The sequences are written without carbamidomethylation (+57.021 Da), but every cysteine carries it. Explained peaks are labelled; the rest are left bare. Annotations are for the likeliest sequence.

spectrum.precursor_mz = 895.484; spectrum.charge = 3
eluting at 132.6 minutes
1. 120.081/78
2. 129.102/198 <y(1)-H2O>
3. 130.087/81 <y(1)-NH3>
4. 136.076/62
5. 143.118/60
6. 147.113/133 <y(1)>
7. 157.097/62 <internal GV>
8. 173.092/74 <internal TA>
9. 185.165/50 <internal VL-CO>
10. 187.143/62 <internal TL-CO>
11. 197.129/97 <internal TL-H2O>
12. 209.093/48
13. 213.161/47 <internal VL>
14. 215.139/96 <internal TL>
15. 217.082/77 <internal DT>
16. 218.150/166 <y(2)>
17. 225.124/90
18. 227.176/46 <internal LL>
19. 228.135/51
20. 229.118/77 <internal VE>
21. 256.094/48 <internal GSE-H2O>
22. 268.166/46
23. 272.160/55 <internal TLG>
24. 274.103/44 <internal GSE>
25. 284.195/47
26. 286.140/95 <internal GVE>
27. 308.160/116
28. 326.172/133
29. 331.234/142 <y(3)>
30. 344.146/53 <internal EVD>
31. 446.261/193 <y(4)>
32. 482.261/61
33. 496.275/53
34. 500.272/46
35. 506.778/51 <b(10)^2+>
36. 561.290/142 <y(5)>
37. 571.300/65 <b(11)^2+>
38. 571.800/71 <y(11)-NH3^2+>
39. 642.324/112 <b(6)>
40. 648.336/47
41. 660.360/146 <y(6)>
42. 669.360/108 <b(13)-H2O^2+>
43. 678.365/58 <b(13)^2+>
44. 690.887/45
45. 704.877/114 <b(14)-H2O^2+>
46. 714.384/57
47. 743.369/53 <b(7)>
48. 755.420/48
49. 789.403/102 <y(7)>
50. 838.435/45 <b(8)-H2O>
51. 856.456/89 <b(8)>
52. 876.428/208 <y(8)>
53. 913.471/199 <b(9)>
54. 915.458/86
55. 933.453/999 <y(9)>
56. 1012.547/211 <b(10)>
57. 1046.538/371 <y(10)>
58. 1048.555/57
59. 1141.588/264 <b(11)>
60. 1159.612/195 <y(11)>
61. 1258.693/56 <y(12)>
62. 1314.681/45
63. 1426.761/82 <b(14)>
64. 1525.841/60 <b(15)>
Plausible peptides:
#1 GRELADTLGVELTAVLLGSEVDDLAK [0.99]
Elemental formula: C116H198N30O42; Calculated mass: 2683.4280 Da; Explained intensity: 82%; Backbone bonds with an ion: 19 of 25; Residues whose order the peaks leave open: G1-D6, L12-T13

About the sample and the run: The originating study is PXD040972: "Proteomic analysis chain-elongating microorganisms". Digest: trypsin. The measurements used Q Exactive as the mass spectrometer and HCD for fragmentation.